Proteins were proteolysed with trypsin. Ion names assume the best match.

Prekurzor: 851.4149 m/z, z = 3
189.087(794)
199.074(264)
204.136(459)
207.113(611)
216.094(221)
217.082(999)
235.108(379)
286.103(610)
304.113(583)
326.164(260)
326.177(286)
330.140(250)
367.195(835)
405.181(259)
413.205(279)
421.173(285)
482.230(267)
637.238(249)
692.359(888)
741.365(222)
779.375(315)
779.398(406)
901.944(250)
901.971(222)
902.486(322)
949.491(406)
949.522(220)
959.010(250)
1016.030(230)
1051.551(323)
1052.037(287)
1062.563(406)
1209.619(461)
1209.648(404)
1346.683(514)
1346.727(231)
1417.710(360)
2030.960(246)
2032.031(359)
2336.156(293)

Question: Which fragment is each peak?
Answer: 204.14: y2, 367.20: y3, 482.23: y4, 692.36: y6, 779.40: y7, 949.49: y9, 1062.56: y10, 1209.65: y11, 1346.73: y12, 901.97: y17++, 1016.03: y19++, 1051.55: y20++, 2336.16: y22, 217.08: b2, 304.11: b3, 637.24: b6, 949.52: y18-H2O++, 199.07: b2-H2O, 286.10: b3-H2O, 189.09: a2, 207.11: internal-SF-CO, 235.11: internal-SF, 413.21: internal-SPLD, 421.17: internal-SFAD

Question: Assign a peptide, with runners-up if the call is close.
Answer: SESFADIGQSIAHFLGLSPLDYGK (99%)

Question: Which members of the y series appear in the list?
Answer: y2, y3, y4, y6, y7, y9, y10, y11, y12, y17, y19, y20 and y22.

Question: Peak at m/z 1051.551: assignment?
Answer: m/z 1051.551 is due to y20++, that is, the last 20 residues (ADIGQSIAHFLGLSPLDYGK), charge 2+.